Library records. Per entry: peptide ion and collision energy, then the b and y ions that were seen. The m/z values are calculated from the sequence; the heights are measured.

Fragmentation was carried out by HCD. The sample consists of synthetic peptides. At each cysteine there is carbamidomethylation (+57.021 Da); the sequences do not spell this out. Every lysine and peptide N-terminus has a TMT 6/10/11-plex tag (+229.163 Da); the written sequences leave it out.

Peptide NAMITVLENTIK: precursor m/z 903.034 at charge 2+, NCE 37
659.37 <100> = b4+, 546.29 <90> = b3+, 376.28 <79> = y1+, 415.25 <55> = b2+, 760.42 <54> = b5+, 859.49 <43> = b6+, 344.21 <41> = b1+, 946.58 <40> = y6+,
1146.69 <37> = y8+, 704.45 <31> = y4+, 833.49 <28> = y5+, 972.57 <27> = b7+, 489.36 <24> = y2+, 1101.62 <23> = b8+, 590.41 <19> = y3+, 1045.65 <19> = y7+,
1259.78 <17> = y9+, 1215.66 <12> = b9+, 1390.82 <11> = y10+, 1316.71 <10> = b10+, 1461.85 <10> = y11+, 1429.79 <4> = b11+

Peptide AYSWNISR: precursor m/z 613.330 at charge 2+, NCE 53
301.21 <100> = b1+, 551.30 <91> = b3+, 464.27 <79> = b2+, 175.12 <78> = y1+, 262.15 <16> = y2+, 851.42 <8> = b5+, 489.28 <7> = y4+, 675.36 <7> = y5+,
737.38 <7> = b4+, 375.24 <6> = y3+

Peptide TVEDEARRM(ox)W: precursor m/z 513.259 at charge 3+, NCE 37
674.36 <100> = b4+, 559.33 <35> = b3+, 430.29 <31> = b2+, 803.40 <29> = b5+, 331.22 <19> = b1+, 432.71 <11> = y6++, 368.19 <10> = y5++, 205.10 <7> = y1+,
515.77 <6> = b7++, 490.22 <4> = y7++, 593.82 <4> = b8++, 874.44 <4> = b6+, 604.28 <2> = y9++

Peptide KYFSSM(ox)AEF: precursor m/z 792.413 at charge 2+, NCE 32
709.87 <100> = b8++, 609.83 <79> = b6++, 536.32 <77> = b5++, 645.35 <60> = b7++, 492.80 <29> = b4++, 587.43 <21> = b1+, 897.56 <15> = b3+, 1071.62 <15> = b5+,
750.49 <12> = b2+, 984.59 <12> = b4+, 166.09 <8> = y1+, 1218.66 <6> = b6+, 295.13 <4> = y2+, 1289.70 <2> = b7+

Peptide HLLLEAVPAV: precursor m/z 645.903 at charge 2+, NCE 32
286.18 <100> = y3+, 418.27 <50> = b5++, 453.78 <49> = b6++, 906.56 <41> = b6+, 1005.63 <32> = b7+, 593.40 <17> = b3+, 835.52 <13> = b5+, 480.31 <10> = b2+,
706.48 <8> = b4+, 189.12 <6> = y2+, 367.23 <5> = b1+, 385.24 <3> = y4+, 503.32 <2> = b7++

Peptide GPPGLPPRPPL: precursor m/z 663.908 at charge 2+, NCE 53
229.15 <100> = y2+, 326.21 <74> = y3+, 287.19 <57> = b1+, 538.32 <56> = b4+, 384.24 <21> = b2+, 651.40 <14> = b5+, 676.41 <9> = y6+, 579.36 <4> = y5+,
482.31 <3> = y4+, 481.30 <2> = b3+, 846.52 <2> = y8+, 943.57 <2> = y9+, 132.10 <1> = y1+

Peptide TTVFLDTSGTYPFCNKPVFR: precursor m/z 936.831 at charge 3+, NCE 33
697.38 <100> = y9++, 906.51 <98> = b6+, 531.33 <54> = b3+, 678.40 <54> = b4+, 175.12 <40> = y1+, 951.99 <38> = y14++, 331.22 <36> = b1+, 518.31 <36> = y4+,
432.27 <35> = b2+, 791.49 <35> = b5+, 1393.76 <34> = y9+, 778.92 <19> = y10++, 1007.56 <18> = b7+, 1252.66 <16> = b10+, 575.32 <14> = y7++, 857.95 <14> = y12++,
322.19 <12> = y2+, 1415.73 <12> = b11+, 1149.64 <11> = y7+, 1317.69 <10> = b19++, 1139.58 <9> = y17++, 1151.61 <9> = b9+, 1094.59 <7> = b8+, 1146.09 <7> = b16++,
1239.64 <7> = y19++, 438.29 <5> = y5++

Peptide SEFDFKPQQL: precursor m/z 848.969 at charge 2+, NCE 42
708.34 <100> = b4+, 446.24 <39> = b2+, 317.20 <26> = b1+, 855.41 <20> = b5+, 606.84 <19> = b6++, 593.31 <16> = b3+, 485.27 <13> = y4+, 719.39 <8> = b8++,
260.16 <6> = y2+, 842.53 <6> = y5+, 989.60 <4> = y6+, 783.42 <3> = b9++, 132.10 <2> = y1+, 655.36 <2> = b7++

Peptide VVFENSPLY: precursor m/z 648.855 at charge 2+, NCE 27
905.49 <100> = b6+, 392.22 <33> = y3+, 818.46 <29> = b5+, 704.42 <22> = b4+, 1115.63 <12> = b8+, 575.38 <11> = b3+, 428.31 <8> = b2+, 182.08 <6> = y1+,
295.17 <5> = y2+, 329.24 <3> = b1+, 1002.55 <2> = b7+

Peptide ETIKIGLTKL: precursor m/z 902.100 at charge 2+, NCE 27
836.55 <100> = b9++, 723.00 <53> = y9++, 760.51 <52> = y5+, 873.60 <40> = y6+, 930.60 <34> = b4+, 1043.69 <32> = b5+, 359.21 <26> = b1+, 573.34 <19> = b3+,
590.41 <18> = y3+, 489.36 <17> = y2+, 703.49 <7> = y4+, 1343.94 <7> = y8+, 1444.99 <7> = y9+, 615.93 <6> = y7++, 657.92 <6> = b8++, 672.47 <6> = y8++,
1314.84 <6> = b8+, 460.26 <5> = b2+